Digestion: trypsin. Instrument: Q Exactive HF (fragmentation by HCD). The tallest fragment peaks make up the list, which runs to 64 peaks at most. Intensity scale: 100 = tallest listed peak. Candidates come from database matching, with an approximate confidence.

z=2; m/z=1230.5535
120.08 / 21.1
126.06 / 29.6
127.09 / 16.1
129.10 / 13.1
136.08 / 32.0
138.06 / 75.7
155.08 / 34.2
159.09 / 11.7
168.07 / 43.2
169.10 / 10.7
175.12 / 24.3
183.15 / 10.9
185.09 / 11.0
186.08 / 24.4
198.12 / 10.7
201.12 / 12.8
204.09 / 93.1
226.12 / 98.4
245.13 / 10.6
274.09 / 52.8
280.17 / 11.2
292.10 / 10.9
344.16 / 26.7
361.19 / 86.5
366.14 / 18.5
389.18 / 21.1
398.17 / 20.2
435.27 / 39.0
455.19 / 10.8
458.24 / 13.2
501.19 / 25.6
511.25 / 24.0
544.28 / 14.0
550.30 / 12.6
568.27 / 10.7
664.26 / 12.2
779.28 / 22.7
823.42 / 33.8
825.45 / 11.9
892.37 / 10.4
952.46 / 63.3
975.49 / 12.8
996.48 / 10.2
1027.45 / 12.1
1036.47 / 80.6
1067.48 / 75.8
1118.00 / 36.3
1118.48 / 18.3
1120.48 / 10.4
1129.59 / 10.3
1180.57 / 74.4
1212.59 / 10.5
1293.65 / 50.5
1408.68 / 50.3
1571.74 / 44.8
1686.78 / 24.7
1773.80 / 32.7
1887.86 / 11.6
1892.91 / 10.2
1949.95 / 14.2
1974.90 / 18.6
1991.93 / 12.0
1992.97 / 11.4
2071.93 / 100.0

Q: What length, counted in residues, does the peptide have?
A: 21 residues long.

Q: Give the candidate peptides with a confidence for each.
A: GPAYPSNSDYDIIDEC[Carbamidomethyl]LDLFR, probability 99%

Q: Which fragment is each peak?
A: 120.08 [imm F], 127.09 [a2+], 136.08 [imm Y], 155.08 [b2+], 169.10 [internal-PA], 175.12 [y1+], 185.09 [internal-PS], 198.12 [a3+], 226.12 [b3+], 361.19 [a4+], 389.18 [b4+], 435.27 [y3+], 501.19 [internal-PSNSD], 550.30 [y4+], 664.26 [internal-PSNSDY], 823.42 [y6+], 952.46 [y7+], 1027.45 [y17-H2O++], 1036.47 [y17++], 1067.48 [y8+], 1118.00 [y18++], 1180.57 [y9+], 1293.65 [y10+], 1408.68 [y11+], 1571.74 [y12+], 1686.78 [y13+], 1773.80 [y14+], 2071.93 [y17+]

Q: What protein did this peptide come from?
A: Actin-related protein 2/3 complex subunit 3 (ARC18, Q05933), residues 32 to 52.

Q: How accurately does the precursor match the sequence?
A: Referenced to the computed m/z of 1230.5548, the error is -1.1 ppm.

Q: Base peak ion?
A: m/z 2071.93 is y17+: the last 17 residues (PSNSDYDIIDECLDLFR), charge 1+.

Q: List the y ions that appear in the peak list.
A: y1, y3, y4, y6, y7, y8, y9, y10, y11, y12, y13, y14, y17 and y18.